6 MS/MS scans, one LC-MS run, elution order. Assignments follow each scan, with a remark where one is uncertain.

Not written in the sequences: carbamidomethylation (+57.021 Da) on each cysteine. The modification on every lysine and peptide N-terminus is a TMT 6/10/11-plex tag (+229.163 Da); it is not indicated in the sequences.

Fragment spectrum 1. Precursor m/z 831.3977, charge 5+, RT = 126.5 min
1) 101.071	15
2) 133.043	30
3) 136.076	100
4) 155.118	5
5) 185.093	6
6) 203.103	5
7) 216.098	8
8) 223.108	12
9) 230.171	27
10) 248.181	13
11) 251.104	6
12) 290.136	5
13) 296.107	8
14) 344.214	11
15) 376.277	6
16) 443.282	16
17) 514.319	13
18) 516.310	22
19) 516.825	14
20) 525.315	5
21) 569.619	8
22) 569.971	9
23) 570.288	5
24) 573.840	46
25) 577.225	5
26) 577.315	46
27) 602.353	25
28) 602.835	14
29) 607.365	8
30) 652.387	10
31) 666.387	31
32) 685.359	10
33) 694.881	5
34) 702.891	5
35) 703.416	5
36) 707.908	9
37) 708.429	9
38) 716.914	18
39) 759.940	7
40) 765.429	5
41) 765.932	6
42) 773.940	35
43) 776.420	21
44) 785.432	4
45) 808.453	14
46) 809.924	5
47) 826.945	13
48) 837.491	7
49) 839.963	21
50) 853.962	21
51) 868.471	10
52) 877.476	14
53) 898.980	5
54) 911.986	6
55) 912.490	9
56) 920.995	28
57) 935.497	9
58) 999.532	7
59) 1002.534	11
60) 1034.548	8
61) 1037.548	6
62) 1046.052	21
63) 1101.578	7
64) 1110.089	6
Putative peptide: NVACKNGQTNCYQSYSTM(ox)SITDCRETGSSK with an M+2 precursor (long shot, 35%); NVACKN(deam)GQTNCYQSYSTM(ox)SITDCRETGSSK with an M+1 precursor (long shot, 15%); NVACKNGQTN(deam)CYQSYSTM(ox)SITDCRETGSSK with an M+1 precursor (long shot, 5%)
A deamidated peptide is hard to tell from a heavier isotope of the unmodified one.
Measured neutral mass: 4151.952 Da (M+2 peak)
Interpreted peaks for the leading candidate:
1) 101.071	15 imm. Q
2) 133.043	30 imm. C(cam)
3) 136.076	100 imm. Y
4) 155.118	5 ?
5) 185.093	6 ?
6) 203.103	5 ?
7) 216.098	8 ?
8) 223.108	12 ?
9) 230.171	27 tag ion
10) 248.181	13 ?
11) 251.104	6 ?
12) 290.136	5 ?
13) 296.107	8 ?
14) 344.214	11 b1
15) 376.277	6 y1
16) 443.282	16 b2
17) 514.319	13 b3
18) 516.310	22 b5++
19) 516.825	14 ?
20) 525.315	5 ?
21) 569.619	8 ?
22) 569.971	9 ?
23) 570.288	5 ?
24) 573.840	46 ?
25) 577.225	5 ?
26) 577.315	46 ?
27) 602.353	25 ?
28) 602.835	14 ?
29) 607.365	8 y4
30) 652.387	10 ?
31) 666.387	31 ?
32) 685.359	10 ?
33) 694.881	5 ?
34) 702.891	5 ?
35) 703.416	5 ?
36) 707.908	9 ?
37) 708.429	9 ?
38) 716.914	18 ?
39) 759.940	7 ?
40) 765.429	5 ?
41) 765.932	6 ?
42) 773.940	35 ?
43) 776.420	21 ?
44) 785.432	4 ?
45) 808.453	14 ?
46) 809.924	5 ?
47) 826.945	13 ?
48) 837.491	7 ?
49) 839.963	21 ?
50) 853.962	21 ?
51) 868.471	10 ?
52) 877.476	14 ?
53) 898.980	5 ?
54) 911.986	6 ?
55) 912.490	9 ?
56) 920.995	28 ?
57) 935.497	9 ?
58) 999.532	7 ?
59) 1002.534	11 ?
60) 1034.548	8 ?
61) 1037.548	6 ?
62) 1046.052	21 ?
63) 1101.578	7 ?
64) 1110.089	6 ?

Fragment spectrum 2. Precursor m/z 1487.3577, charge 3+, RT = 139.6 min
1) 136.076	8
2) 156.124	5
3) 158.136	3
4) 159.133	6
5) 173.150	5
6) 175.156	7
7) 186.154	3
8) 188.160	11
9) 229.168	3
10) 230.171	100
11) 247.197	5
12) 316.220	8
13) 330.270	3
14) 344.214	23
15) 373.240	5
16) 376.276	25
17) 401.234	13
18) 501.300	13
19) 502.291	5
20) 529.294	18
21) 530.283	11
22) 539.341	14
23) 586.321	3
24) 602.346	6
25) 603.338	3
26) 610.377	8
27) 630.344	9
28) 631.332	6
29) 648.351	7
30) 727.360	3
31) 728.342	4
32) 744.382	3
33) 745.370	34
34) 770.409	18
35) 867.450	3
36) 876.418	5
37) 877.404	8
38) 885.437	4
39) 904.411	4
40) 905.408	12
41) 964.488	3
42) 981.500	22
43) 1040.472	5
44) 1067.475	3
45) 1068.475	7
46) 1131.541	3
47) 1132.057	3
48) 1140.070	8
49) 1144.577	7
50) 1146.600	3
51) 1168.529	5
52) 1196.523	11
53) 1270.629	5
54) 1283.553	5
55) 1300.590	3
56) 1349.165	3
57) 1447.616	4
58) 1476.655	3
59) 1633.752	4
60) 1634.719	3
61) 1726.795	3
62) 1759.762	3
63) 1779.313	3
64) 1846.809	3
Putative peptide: NGQTN(deam)CYQSYSTMSITDCRETGSSKYPNCAYK (very likely, 95%)
PTMs: deamidation on N5
Mass error: +1.8 ppm
Bond coverage: 17 of 31
Measured neutral mass: 4459.051 Da
Interpreted peaks:
1) 136.076	8 imm. Y
2) 156.124	5 ?
3) 158.136	3 ?
4) 159.133	6 ?
5) 173.150	5 ?
6) 175.156	7 ?
7) 186.154	3 ?
8) 188.160	11 ?
9) 229.168	3 ?
10) 230.171	100 tag ion
11) 247.197	5 ?
12) 316.220	8 a1
13) 330.270	3 ?
14) 344.214	23 b1
15) 373.240	5 a2
16) 376.276	25 y1
17) 401.234	13 b2
18) 501.300	13 a3
19) 502.291	5 ?
20) 529.294	18 b3
21) 530.283	11 ?
22) 539.341	14 y2
23) 586.321	3 ?
24) 602.346	6 a4
25) 603.338	3 ?
26) 610.377	8 y3
27) 630.344	9 b4
28) 631.332	6 ?
29) 648.351	7 ?
30) 727.360	3 b5-H2O
31) 728.342	4 b5-NH3
32) 744.382	3 ?
33) 745.370	34 b5
34) 770.409	18 y4
35) 867.450	3 ?
36) 876.418	5 ?
37) 877.404	8 a6
38) 885.437	4 ?
39) 904.411	4 ?
40) 905.408	12 b6
41) 964.488	3 y6-NH3
42) 981.500	22 y6
43) 1040.472	5 a7
44) 1067.475	3 ?
45) 1068.475	7 b7
46) 1131.541	3 ?
47) 1132.057	3 ?
48) 1140.070	8 y15++
49) 1144.577	7 y7
50) 1146.600	3 ?
51) 1168.529	5 a8
52) 1196.523	11 b8
53) 1270.629	5 ?
54) 1283.553	5 b9
55) 1300.590	3 ?
56) 1349.165	3 ?
57) 1447.616	4 ?
58) 1476.655	3 ?
59) 1633.752	4 ?
60) 1634.719	3 b12
61) 1726.795	3 ?
62) 1759.762	3 ?
63) 1779.313	3 ?
64) 1846.809	3 ?

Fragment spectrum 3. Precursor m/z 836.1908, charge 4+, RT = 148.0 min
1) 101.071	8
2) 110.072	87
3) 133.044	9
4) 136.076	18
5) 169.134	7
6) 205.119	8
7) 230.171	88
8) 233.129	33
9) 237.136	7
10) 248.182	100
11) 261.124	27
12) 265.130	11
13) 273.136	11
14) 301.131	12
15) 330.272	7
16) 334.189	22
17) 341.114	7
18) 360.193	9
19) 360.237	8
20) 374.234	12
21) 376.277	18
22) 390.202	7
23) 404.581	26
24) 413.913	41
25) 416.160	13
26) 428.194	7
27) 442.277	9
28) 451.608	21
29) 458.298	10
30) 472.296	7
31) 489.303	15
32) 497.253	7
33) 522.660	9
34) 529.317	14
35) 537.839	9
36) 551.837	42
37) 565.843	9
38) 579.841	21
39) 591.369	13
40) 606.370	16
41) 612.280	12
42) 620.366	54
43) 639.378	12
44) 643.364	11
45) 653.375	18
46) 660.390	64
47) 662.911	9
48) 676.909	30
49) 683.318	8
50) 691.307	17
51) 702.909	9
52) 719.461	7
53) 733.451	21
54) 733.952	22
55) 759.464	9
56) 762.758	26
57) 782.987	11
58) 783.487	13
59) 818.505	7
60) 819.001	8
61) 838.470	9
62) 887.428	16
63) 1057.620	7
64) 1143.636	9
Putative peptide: TTQANKHIIVACEGNPYVPVH(ox)FDASV (long shot, 35%)
Measured neutral mass: 3340.734 Da
Interpreted peaks:
1) 101.071	8 imm. Q
2) 110.072	87 imm. H
3) 133.044	9 imm. C(cam)
4) 136.076	18 imm. Y
5) 169.134	7 ?
6) 205.119	8 y2
7) 230.171	88 tag ion
8) 233.129	33 ?
9) 237.136	7 ?
10) 248.182	100 ?
11) 261.124	27 ?
12) 265.130	11 ?
13) 273.136	11 ?
14) 301.131	12 ?
15) 330.272	7 ?
16) 334.189	22 ?
17) 341.114	7 ?
18) 360.193	9 PYV internal
19) 360.237	8 ?
20) 374.234	12 ?
21) 376.277	18 ?
22) 390.202	7 ?
23) 404.581	26 ?
24) 413.913	41 b7+++
25) 416.160	13 H(ox)FD internal
26) 428.194	7 ?
27) 442.277	9 ?
28) 451.608	21 b8+++
29) 458.298	10 ?
30) 472.296	7 ?
31) 489.303	15 b9+++
32) 497.253	7 PVH(ox)F internal
33) 522.660	9 ?
34) 529.317	14 ?
35) 537.839	9 ?
36) 551.837	42 b6++
37) 565.843	9 ?
38) 579.841	21 ?
39) 591.369	13 ?
40) 606.370	16 ?
41) 612.280	12 PVH(ox)FD internal
42) 620.366	54 b7++
43) 639.378	12 ?
44) 643.364	11 ?
45) 653.375	18 ?
46) 660.390	64 ?
47) 662.911	9 ?
48) 676.909	30 b8++
49) 683.318	8 PVH(ox)FDA internal
50) 691.307	17 y6
51) 702.909	9 ?
52) 719.461	7 ?
53) 733.451	21 b9++
54) 733.952	22 b9++ 13C
55) 759.464	9 ?
56) 762.758	26 ?
57) 782.987	11 b10++
58) 783.487	13 b10++ 13C
59) 818.505	7 b11++
60) 819.001	8 b11++ 13C
61) 838.470	9 ?
62) 887.428	16 y8
63) 1057.620	7 ?
64) 1143.636	9 ?

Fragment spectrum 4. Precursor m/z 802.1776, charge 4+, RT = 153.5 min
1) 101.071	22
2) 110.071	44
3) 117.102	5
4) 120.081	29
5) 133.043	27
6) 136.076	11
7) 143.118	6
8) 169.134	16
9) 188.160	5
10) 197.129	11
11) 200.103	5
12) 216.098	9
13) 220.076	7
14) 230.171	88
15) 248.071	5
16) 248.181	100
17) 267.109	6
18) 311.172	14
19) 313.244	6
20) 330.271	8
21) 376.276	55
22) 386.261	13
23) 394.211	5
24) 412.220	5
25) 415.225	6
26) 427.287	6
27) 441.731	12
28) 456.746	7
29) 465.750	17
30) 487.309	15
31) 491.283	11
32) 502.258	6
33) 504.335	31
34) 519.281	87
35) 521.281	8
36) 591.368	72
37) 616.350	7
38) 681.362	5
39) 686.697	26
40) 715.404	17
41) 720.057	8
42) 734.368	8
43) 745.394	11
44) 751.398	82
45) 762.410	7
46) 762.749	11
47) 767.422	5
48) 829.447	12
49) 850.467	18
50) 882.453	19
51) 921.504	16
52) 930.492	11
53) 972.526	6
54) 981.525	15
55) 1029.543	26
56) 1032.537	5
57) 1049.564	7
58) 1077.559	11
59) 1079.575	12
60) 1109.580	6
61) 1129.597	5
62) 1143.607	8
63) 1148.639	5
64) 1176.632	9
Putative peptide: CKPVN(deam)TFVHESLADVQAVCSQK (likely, 75%)
Measured neutral mass: 3204.681 Da
Interpreted peaks:
1) 101.071	22 imm. Q
2) 110.071	44 imm. H
3) 117.102	5 ?
4) 120.081	29 imm. F
5) 133.043	27 imm. C(cam)
6) 136.076	11 ?
7) 143.118	6 ?
8) 169.134	16 ?
9) 188.160	5 ?
10) 197.129	11 ?
11) 200.103	5 ?
12) 216.098	9 ?
13) 220.076	7 ?
14) 230.171	88 tag ion
15) 248.071	5 ?
16) 248.181	100 ?
17) 267.109	6 ?
18) 311.172	14 ?
19) 313.244	6 ?
20) 330.271	8 ?
21) 376.276	55 y1
22) 386.261	13 ?
23) 394.211	5 ?
24) 412.220	5 ?
25) 415.225	6 ?
26) 427.287	6 ?
27) 441.731	12 ?
28) 456.746	7 ?
29) 465.750	17 ?
30) 487.309	15 y2-NH3
31) 491.283	11 ?
32) 502.258	6 ?
33) 504.335	31 y2
34) 519.281	87 ?
35) 521.281	8 ?
36) 591.368	72 y3
37) 616.350	7 ?
38) 681.362	5 ?
39) 686.697	26 b14+++
40) 715.404	17 ?
41) 720.057	8 ?
42) 734.368	8 y4-NH3
43) 745.394	11 ?
44) 751.398	82 y4
45) 762.410	7 b16+++
46) 762.749	11 b16+++ 13C
47) 767.422	5 ?
48) 829.447	12 ?
49) 850.467	18 y5
50) 882.453	19 ?
51) 921.504	16 y6
52) 930.492	11 ?
53) 972.526	6 ?
54) 981.525	15 ?
55) 1029.543	26 b14++
56) 1032.537	5 y7-NH3
57) 1049.564	7 y7
58) 1077.559	11 ?
59) 1079.575	12 ?
60) 1109.580	6 ?
61) 1129.597	5 ?
62) 1143.607	8 ?
63) 1148.639	5 y8
64) 1176.632	9 ?

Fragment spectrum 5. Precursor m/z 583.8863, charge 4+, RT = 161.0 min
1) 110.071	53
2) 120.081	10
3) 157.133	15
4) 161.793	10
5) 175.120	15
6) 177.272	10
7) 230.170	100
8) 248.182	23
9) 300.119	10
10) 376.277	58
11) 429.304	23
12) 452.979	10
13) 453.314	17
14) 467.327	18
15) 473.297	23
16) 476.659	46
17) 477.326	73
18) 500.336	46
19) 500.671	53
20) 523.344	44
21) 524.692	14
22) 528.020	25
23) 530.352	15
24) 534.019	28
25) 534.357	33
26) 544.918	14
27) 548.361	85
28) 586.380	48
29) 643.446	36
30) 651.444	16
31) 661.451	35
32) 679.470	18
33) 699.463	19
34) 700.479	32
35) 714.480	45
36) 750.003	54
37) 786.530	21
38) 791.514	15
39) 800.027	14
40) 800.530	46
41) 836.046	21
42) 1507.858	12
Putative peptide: VKKLEAAATALATK with an M+1 precursor (near certain, 99%)
PTMs: only the fixed ones
Bond coverage: 9 of 13
Measured neutral mass: 2331.516 Da (M+1 peak)
Interpreted peaks:
1) 110.071	53 ?
2) 120.081	10 ?
3) 157.133	15 ?
4) 161.793	10 ?
5) 175.120	15 ?
6) 177.272	10 ?
7) 230.170	100 tag ion
8) 248.182	23 ?
9) 300.119	10 ?
10) 376.277	58 y1
11) 429.304	23 b5+++
12) 452.979	10 b6+++
13) 453.314	17 b6+++ 13C
14) 467.327	18 ?
15) 473.297	23 ?
16) 476.659	46 b7+++
17) 477.326	73 y2
18) 500.336	46 b8+++
19) 500.671	53 b8+++ 13C
20) 523.344	44 ?
21) 524.692	14 ?
22) 528.020	25 ?
23) 530.352	15 y3-H2O
24) 534.019	28 b9+++
25) 534.357	33 b9+++ 13C
26) 544.918	14 ?
27) 548.361	85 y3
28) 586.380	48 ?
29) 643.446	36 b5++
30) 651.444	16 ?
31) 661.451	35 y4
32) 679.470	18 ?
33) 699.463	19 ?
34) 700.479	32 ?
35) 714.480	45 b7++
36) 750.003	54 b8++
37) 786.530	21 ?
38) 791.514	15 b9-H2O++
39) 800.027	14 ?
40) 800.530	46 b9++
41) 836.046	21 b10++
42) 1507.858	12 ?

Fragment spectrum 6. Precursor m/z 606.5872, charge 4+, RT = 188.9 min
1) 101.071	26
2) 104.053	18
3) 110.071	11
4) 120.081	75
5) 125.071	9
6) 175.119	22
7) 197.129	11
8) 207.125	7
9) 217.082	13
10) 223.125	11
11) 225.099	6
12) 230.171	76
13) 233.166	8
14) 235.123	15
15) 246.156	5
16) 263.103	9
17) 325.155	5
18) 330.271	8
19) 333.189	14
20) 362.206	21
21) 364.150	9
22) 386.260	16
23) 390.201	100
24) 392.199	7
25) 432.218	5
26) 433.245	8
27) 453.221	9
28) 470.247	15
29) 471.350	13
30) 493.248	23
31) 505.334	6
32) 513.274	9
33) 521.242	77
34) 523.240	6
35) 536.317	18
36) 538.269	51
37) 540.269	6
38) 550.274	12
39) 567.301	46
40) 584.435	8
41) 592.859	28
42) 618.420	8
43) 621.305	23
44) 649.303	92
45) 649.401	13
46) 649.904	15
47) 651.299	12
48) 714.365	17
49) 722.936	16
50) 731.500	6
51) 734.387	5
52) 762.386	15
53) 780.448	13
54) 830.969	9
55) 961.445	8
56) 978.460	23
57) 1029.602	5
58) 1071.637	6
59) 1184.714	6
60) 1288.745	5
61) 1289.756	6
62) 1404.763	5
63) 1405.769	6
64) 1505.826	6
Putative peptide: CMQLTDFILKFPHSAR with an M+1 precursor (near certain, 99%)
PTMs: only the fixed ones
Bond coverage: 15 of 15
Measured neutral mass: 2422.320 Da (M+1 peak)
Interpreted peaks:
1) 101.071	26 imm. Q
2) 104.053	18 imm. M
3) 110.071	11 imm. H
4) 120.081	75 imm. F
5) 125.071	9 ?
6) 175.119	22 y1
7) 197.129	11 ?
8) 207.125	7 ?
9) 217.082	13 TD internal
10) 223.125	11 ?
11) 225.099	6 HS internal
12) 230.171	76 tag ion
13) 233.166	8 ?
14) 235.123	15 ?
15) 246.156	5 y2
16) 263.103	9 DF internal
17) 325.155	5 ?
18) 330.271	8 ?
19) 333.189	14 y3
20) 362.206	21 a1
21) 364.150	9 TDF internal
22) 386.260	16 ?
23) 390.201	100 b1
24) 392.199	7 ?
25) 432.218	5 ?
26) 433.245	8 ?
27) 453.221	9 y4-NH3
28) 470.247	15 y4
29) 471.350	13 LK internal
30) 493.248	23 a2
31) 505.334	6 KF internal
32) 513.274	9 ?
33) 521.242	77 b2
34) 523.240	6 ?
35) 536.317	18 y7++
36) 538.269	51 ?
37) 540.269	6 ?
38) 550.274	12 y5-NH3
39) 567.301	46 y5
40) 584.435	8 ILK internal
41) 592.859	28 y8++
42) 618.420	8 LKF internal
43) 621.305	23 a3
44) 649.303	92 b3
45) 649.401	13 y9++
46) 649.904	15 y9++ 13C
47) 651.299	12 ?
48) 714.365	17 y6
49) 722.936	16 y10++
50) 731.500	6 FILK internal
51) 734.387	5 a4
52) 762.386	15 b4
53) 780.448	13 y11++
54) 830.969	9 y12++
55) 961.445	8 ?
56) 978.460	23 b6
57) 1029.602	5 ?
58) 1071.637	6 y7
59) 1184.714	6 y8
60) 1288.745	5 ?
61) 1289.756	6 ?
62) 1404.763	5 ?
63) 1405.769	6 ?
64) 1505.826	6 ?

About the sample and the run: Biological source: Mus musculus. The study asks how a stem-loop in the 5' UTR of mouse Hoxa9 mRNA recruits ribosomes through rRNA expansion segment ES9S. RNA-protein complexes were pulled down with 4xS1m-aptamer fusion RNAs (Hoxa9 elements P3 and P4 in C3H/10T1/2 cell lysate; Hoxa9 IRES180 and an unrelated viral IRES in E11.5 embryo lysate) against an aptamer-only control, and quantified by TMT 6plex. Experimental condition: strain: C3H/10T1/2; material: cell lysate; extract: 4xS1m aptamer RNA pulldown, RNase A eluate. The digestion used trypsin. Fragment spectra were generated by HCD and measured on LTQ Orbitrap Elite.